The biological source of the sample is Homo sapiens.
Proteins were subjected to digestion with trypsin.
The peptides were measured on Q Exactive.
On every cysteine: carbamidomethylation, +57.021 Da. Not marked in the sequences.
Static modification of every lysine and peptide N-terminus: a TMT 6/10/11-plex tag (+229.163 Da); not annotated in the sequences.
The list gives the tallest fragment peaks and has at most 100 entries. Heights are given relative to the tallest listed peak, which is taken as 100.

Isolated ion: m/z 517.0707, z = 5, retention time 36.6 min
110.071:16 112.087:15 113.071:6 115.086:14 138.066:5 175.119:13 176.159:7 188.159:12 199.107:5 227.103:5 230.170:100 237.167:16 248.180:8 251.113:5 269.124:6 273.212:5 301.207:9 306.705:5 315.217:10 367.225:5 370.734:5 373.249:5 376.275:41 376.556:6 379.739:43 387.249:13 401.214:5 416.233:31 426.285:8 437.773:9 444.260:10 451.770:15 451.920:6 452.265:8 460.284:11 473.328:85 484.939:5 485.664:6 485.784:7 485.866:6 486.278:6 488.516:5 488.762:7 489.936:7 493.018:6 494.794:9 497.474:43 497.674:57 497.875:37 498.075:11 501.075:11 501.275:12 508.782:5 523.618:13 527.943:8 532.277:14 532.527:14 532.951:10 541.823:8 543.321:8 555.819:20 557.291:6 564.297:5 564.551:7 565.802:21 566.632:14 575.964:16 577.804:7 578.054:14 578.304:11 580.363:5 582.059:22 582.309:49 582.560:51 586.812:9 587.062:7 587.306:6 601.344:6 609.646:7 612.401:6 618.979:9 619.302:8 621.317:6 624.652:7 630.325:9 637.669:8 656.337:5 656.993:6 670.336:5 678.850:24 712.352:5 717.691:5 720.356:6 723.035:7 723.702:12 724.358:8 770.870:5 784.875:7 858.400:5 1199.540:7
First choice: ADKES(ph)RPENEEERPK (near certain)
Mods: phosphorylation on S5
Error: +0.7 ppm
Explained intensity: 48%
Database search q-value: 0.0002
Organism: Homo sapiens
Residues the ladder does not order: S5-R6
Annotated peaks:
* 112.087 = imm. R-NH3
* 230.170 = whole tag
* 237.167 = y(2)++
* 273.212 = a(1)+
* 301.207 = b(1)+
* 306.705 = y(3)-NH3++
* 315.217 = y(3)++
* 370.734 = y(4)-H2O++
* 376.275 = y(1)+
* 379.739 = y(4)++
* 387.249 = b(3)++
* 416.233 = b(2)+
* 444.260 = y(5)++
* 451.770 = b(4)++
* 473.328 = y(2)+
* 486.278 = b(5)-H3PO4++
* 497.474 = precursor-H3PO4^5
* 497.674 = precursor-H3PO4^5 M+1
* 497.875 = precursor-H3PO4^5 M+2
* 498.075 = precursor-H3PO4^5 M+3
* 508.782 = y(6)++
* 557.291 = y(7)-NH3++
* 565.802 = y(7)++
* 612.401 = y(3)-NH3+
* 621.317 = y(8)-H2O++
* 630.325 = y(8)++
* 670.336 = y(9)-NH3++
* 678.850 = y(9)++